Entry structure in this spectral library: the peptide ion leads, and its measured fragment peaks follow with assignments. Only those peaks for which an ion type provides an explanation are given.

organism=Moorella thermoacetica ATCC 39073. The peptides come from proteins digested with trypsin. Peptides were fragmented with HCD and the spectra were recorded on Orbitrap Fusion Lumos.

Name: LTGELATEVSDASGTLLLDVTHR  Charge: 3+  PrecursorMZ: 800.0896
[159.077,19] "internal TG"
[175.120,31] "y1"
[185.129,7] "internal LA"
[187.072,19] "internal GE"
[187.145,49] "a2"
[197.129,16] "b2-H2O"
[201.124,7] "internal VT"
[203.103,8] "internal TE-CO"
[215.140,44] "b2"
[231.098,29] "internal TE"
[243.135,14] "internal EL"
[254.151,36] "b3-H2O"
[270.110,7] "internal TGE-H2O"
[272.161,8] "b3"
[274.104,9] "internal SDA"
[284.125,24] "internal ATE-H2O"
[288.120,47] "internal TGE"
[300.157,32] "internal GEL"
[302.136,21] "internal ATE"
[312.181,19] "y2"
[330.167,11] "internal TEV"
[371.197,8] "internal GELA"
[373.212,24] "a4"
[383.194,22] "b4-H2O"
[401.205,62] "b4"
[413.227,45] "y3"
[415.224,7] "internal ELAT"
[486.295,13] "a5"
[496.279,10] "b5-H2O"
[512.297,72] "y4"
[514.292,13] "b5"
[567.322,8] "b6-H2O"
[585.331,7] "b6"
[627.324,86] "y5"
[668.365,7] "b7-H2O"
[740.409,100] "y6"
[742.893,13] "y14^2"
[792.428,11] "y15^2"
[797.408,9] "b8-H2O"
[815.419,8] "b8"
[853.493,83] "y7"
[907.474,14] "y17^2"
[942.993,11] "y18^2"
[966.578,37] "y8"
[1067.627,16] "y9"
[1124.649,42] "y10"
[1211.681,45] "y11"
[1282.718,23] "y12"
[1397.743,16] "y13"
[1484.780,34] "y14"
[1583.849,9] "y15"
Reliability: 99%

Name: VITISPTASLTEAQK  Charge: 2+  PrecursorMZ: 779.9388
[129.103,41] "y1-H2O"
[185.165,73] "a2"
[213.160,50] "b2"
[296.197,54] "b3-H2O"
[314.207,36] "b3"
[424.228,19] "y8^2"
[576.303,18] "y5"
[776.419,22] "y7"
[847.459,18] "y8"
[948.501,24] "y9"
[1045.552,100] "y10"
[1132.585,73] "y11"
[1245.672,20] "y12"
[1346.713,23] "y13"
Reliability: 99%